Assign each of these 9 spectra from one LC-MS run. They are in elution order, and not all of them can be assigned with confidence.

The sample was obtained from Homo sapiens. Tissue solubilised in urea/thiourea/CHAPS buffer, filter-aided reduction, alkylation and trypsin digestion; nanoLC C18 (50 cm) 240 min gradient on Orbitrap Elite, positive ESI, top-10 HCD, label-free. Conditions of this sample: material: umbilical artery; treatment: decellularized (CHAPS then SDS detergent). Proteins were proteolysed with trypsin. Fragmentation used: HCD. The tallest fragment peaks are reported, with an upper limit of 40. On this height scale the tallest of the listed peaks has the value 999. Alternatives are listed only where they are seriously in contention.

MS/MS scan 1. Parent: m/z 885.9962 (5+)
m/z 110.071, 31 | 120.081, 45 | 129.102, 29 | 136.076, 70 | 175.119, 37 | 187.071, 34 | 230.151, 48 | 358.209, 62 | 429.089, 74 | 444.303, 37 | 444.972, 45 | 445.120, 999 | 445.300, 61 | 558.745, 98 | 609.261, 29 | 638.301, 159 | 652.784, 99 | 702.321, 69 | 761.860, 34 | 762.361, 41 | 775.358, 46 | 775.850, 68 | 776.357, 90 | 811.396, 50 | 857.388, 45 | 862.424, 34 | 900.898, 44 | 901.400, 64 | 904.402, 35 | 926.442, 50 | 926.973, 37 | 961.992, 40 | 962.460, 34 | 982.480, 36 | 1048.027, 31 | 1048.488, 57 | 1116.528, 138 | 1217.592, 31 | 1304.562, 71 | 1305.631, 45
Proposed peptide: TKQPQENTTHVEEVTEAGDSEGEQSYFVSTPDEHPGGHDR with an M+1 precursor
Match probability: 90%
Theoretical neutral mass: 4423.9337 Da
Explained peaks: 638.301 = y6, 652.784 = y12(2+), 558.745 = y10(2+), 776.357 = y14(2+) isotope, 1304.562 = y12, 136.076 = immonium Y, 702.321 = y13(2+), 775.850 = y14(2+), 901.400 = y16(2+) isotope, 358.209 = b3, 926.442 = b16(2+), 811.396 = b14(2+), 230.151 = b2, 775.358 = y7, 120.081 = immonium F, 857.388 = y15(2+), 900.898 = y16(2+), 762.361 = b13(2+) isotope, 175.119 = y1, 904.402 = y8, 761.860 = b13(2+), 110.071 = immonium H, 609.261 = y11(2+)

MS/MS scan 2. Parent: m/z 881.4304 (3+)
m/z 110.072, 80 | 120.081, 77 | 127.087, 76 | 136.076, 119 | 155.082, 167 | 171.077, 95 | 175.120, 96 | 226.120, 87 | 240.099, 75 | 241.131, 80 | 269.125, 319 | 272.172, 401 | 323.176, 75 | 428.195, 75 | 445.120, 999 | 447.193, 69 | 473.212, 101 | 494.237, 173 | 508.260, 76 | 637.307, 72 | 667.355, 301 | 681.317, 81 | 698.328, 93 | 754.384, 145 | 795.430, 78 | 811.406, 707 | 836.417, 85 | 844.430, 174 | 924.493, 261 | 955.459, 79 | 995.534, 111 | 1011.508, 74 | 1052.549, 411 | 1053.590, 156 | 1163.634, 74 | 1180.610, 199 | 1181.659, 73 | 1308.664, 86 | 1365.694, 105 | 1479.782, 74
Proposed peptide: GFPGNPGAP[Oxidation]GSPGPAGQQGAIGSP[Oxidation]GPAGPR
Match probability: 35%
Explained peaks: 811.406 = y9, 1052.549 = y12, 272.172 = y2, 269.125 = int PGN, 667.355 = y7, 924.493 = y10, 1180.610 = y13, 844.430 = y19(2+), 494.237 = int PGNPGA, 155.082 = int PG, 754.384 = y8, 995.534 = y11, 1365.694 = y15, 473.212 = b5, 175.120 = y1, 171.077 = int P[Oxidation]G, 698.328 = b8, 226.120 = int PGA, 1308.664 = y14, 120.081 = immonium F, 508.260 = int PGPAGQ, 127.087 = int PG-28, 323.176 = int PGPA

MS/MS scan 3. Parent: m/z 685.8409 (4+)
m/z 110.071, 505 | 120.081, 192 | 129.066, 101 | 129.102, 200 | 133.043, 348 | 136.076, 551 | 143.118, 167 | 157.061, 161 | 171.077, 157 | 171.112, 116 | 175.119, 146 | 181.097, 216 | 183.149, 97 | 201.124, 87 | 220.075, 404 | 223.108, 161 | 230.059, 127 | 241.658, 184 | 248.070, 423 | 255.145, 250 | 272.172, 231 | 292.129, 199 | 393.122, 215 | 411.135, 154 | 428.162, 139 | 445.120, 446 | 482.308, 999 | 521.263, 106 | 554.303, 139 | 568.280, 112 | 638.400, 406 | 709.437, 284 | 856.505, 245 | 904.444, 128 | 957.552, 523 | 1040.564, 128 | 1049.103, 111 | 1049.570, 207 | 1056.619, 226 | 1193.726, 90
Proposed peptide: C[Carbamidomethyl]SYQPTMEGVH[Carbamidomethyl]TVHVTFAGVPIPR
Match probability: 15%
Could also be: C[Carbamidomethyl]SYQPTMEGVHTVH[Carbamidomethyl]VTFAGVPIPR [10%]; C[Carbamidomethyl]SYQPTM[Carbamidomethyl]EGVHTVHVTFAGVPIPR [5%]; C[Carbamidomethyl]SYQPTME[Carbamidomethyl]GVHTVHVTFAGVPIPR [5%]
Explained peaks (best match): 482.308 = y4, 136.076 = immonium Y, 957.552 = y9, 110.071 = immonium H, 248.070 = b2, 638.400 = y6, 220.075 = a2, 133.043 = a1, 709.437 = y7, 255.145 = y2-17, 856.505 = y8, 272.172 = y2, 1056.619 = y10, 393.122 = b3-18, 292.129 = int YQ, 120.081 = immonium F, 241.658 = y4(2+), 411.135 = b3, 175.119 = y1, 230.059 = b2-18, 129.066 = int AG, 201.124 = int TV

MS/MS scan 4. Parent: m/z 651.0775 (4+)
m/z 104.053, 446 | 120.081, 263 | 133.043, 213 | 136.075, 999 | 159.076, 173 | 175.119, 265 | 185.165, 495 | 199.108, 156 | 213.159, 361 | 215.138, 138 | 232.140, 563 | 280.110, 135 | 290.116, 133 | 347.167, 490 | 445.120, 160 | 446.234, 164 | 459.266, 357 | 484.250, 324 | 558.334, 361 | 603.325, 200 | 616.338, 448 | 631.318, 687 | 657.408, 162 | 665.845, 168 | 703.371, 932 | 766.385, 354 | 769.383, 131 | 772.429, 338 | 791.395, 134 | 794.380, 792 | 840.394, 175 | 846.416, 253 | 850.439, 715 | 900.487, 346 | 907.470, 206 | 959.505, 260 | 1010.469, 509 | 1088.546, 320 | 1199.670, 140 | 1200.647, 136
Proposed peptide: TRPEFYLNSYMNK[Carbamidomethyl]QDVVNAVR
Match probability: 70%
Explained peaks: 136.075 = immonium Y, 794.380 = b6, 631.318 = b5, 104.053 = immonium M, 558.334 = y5, 459.266 = y4, 766.385 = a6, 900.487 = y8, 772.429 = y7, 484.250 = b4, 175.119 = y1, 120.081 = immonium F, 907.470 = b7, 603.325 = a5, 665.845 = y11(2+), 657.408 = y6

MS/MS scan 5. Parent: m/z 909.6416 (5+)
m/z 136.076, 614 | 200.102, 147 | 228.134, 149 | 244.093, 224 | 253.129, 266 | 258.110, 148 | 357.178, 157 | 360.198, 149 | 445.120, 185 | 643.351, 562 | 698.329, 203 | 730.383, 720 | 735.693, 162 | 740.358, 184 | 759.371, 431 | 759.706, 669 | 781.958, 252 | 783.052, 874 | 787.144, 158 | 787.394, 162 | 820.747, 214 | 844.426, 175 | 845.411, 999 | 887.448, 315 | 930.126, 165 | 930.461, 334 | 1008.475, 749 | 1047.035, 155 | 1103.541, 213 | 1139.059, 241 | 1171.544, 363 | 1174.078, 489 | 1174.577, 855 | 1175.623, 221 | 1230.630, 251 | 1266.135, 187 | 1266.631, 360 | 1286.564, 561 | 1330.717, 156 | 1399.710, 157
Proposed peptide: KHEAFESDLAAHQDRVEQIAAIAQELNELDYYDSPSVNAR with an M+1 precursor
Match probability: 70%
Could also be: KHEAFESDLAAHQDRVEQ[Deamidated]IAAIAQELNELDYYDSPSVNAR [5%]; KHEAFESDLAAHQ[Deamidated]DRVEQIAAIAQELNELDYYDSPSVNAR [5%]
Explained peaks (best match): 845.411 = y8, 783.052 = b21(3+), 1174.577 = b21(2+) isotope, 1008.475 = y9, 730.383 = y7, 759.706 = b20(3+) isotope, 136.076 = immonium Y, 643.351 = y6, 1286.564 = y11, 1174.078 = b21(2+), 759.371 = b20(3+), 1171.544 = y10, 1266.631 = b23(2+) isotope, 930.461 = b25(3+) isotope, 244.093 = int QD, 820.747 = b22(3+), 1266.135 = b23(2+), 844.426 = b23(3+), 930.126 = b25(3+), 735.693 = b19(3+), 357.178 = int VEQ, 228.134 = int LN, 360.198 = y3, 258.110 = int EQ, 200.102 = int AQ

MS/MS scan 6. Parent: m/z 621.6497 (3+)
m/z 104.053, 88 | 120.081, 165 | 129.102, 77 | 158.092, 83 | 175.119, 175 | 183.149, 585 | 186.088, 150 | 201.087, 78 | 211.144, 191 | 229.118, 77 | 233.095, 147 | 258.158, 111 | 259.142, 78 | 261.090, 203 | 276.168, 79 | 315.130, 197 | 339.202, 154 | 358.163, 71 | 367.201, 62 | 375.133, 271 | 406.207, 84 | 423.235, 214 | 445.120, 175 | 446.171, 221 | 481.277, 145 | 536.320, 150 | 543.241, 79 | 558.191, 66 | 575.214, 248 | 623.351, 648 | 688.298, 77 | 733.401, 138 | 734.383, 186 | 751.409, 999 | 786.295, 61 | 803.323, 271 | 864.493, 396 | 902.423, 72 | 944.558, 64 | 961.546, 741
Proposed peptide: unknown

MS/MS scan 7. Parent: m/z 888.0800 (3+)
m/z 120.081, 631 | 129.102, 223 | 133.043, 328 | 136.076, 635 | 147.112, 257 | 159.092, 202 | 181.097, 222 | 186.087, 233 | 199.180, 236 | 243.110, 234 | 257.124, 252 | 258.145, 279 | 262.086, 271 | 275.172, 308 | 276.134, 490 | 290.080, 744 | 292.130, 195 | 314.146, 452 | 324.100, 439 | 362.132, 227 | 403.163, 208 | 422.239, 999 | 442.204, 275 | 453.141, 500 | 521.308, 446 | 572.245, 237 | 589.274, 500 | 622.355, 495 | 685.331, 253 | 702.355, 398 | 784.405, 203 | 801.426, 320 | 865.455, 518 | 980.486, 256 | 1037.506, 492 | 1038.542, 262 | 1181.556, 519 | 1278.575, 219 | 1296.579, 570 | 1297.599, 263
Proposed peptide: ANQQFLVYC[Carbamidomethyl]EIDGSGN[Deamidated]GWTVFQK
Match probability: 99%
Theoretical neutral mass: 2661.2170 Da
Explained peaks: 422.239 = y3, 290.080 = int C[Carbamidomethyl]E, 136.076 = immonium Y, 120.081 = immonium F, 1296.579 = y12, 1181.556 = y11, 865.455 = y7, 453.141 = int YC[Carbamidomethyl]E, 589.274 = b5, 622.355 = y5, 1037.506 = y9, 276.134 = int QF, 314.146 = b3, 521.308 = y4, 324.100 = int YC[Carbamidomethyl], 702.355 = b6, 133.043 = immonium C(cam), 801.426 = b7, 275.172 = y2, 258.145 = y2-17, 442.204 = b4, 262.086 = int C[Carbamidomethyl]E-28, 1297.599 = y12 isotope, 147.112 = y1, 980.486 = y8, 685.331 = b6-17, 257.124 = int QQ, 572.245 = b5-17, 243.110 = int NQ, 186.087 = b2, 129.102 = y1-18, 1278.575 = y12-18, 403.163 = int C[Carbamidomethyl]EI, 784.405 = b7-17, 159.092 = immonium W

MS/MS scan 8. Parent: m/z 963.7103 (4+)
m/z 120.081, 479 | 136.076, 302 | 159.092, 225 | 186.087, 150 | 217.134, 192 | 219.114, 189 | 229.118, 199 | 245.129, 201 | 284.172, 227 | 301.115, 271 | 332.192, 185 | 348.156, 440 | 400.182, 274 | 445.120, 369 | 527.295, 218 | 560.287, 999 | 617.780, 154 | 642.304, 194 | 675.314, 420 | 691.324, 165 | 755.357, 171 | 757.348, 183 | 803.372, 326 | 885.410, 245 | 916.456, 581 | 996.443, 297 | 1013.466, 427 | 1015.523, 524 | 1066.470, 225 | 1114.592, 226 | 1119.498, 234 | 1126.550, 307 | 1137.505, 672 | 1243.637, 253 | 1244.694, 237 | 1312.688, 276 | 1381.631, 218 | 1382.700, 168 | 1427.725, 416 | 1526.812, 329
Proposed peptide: EGDLSTK[Carbamidomethyl]YDAPFVFAEVNADVVDWIQQDDGSVHK
Match probability: 35%
Explained peaks: 1137.505 = b10, 120.081 = immonium F, 348.156 = int FAE, 1013.466 = y9, 1126.550 = y10, 136.076 = immonium Y, 996.443 = y9-17, 400.182 = int VNAD, 301.115 = int NAD, 885.410 = y8, 1119.498 = b10-18, 284.172 = y2, 159.092 = immonium W, 1066.470 = b9, 1381.631 = b12, 527.295 = y5, 245.129 = int PF, 229.118 = int DL, 217.134 = int PF-28, 219.114 = int FA, 757.348 = y7, 755.357 = y13-17(2+), 691.324 = b12(2+), 617.780 = b11(2+), 186.087 = int NA

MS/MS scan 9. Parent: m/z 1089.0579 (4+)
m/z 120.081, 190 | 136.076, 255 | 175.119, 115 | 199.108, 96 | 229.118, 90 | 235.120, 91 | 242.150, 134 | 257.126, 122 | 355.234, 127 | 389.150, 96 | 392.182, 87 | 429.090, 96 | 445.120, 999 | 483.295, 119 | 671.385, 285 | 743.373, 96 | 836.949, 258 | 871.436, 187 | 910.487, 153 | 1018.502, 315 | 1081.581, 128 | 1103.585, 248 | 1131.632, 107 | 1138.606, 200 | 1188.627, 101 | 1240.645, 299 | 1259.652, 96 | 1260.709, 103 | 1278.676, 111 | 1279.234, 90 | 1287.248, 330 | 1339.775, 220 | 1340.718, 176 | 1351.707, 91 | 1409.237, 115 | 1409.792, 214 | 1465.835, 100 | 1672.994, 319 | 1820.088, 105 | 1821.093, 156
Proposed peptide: LLQQMEQFIQYLDEPTVNTQIFPHVVHGFLDTNPAIR with an M+1 precursor
Match probability: 80%
Explained peaks: 1018.502 = b8, 1240.645 = y11, 671.385 = y6, 836.949 = y15(2+), 136.076 = immonium Y, 1103.585 = y10, 1138.606 = y20(2+), 120.081 = immonium F, 871.436 = b7, 910.487 = y16(2+), 242.150 = int LQ, 1081.581 = y19(2+), 355.234 = b3, 257.126 = int QQ, 483.295 = b4, 175.119 = y1, 1409.237 = y25(2+), 1278.676 = y23-17(2+), 389.150 = int QME, 199.108 = int PT, 1259.652 = b10, 743.373 = b6, 1351.707 = y24(2+), 235.120 = int PH, 229.118 = int LD, 392.182 = int YLD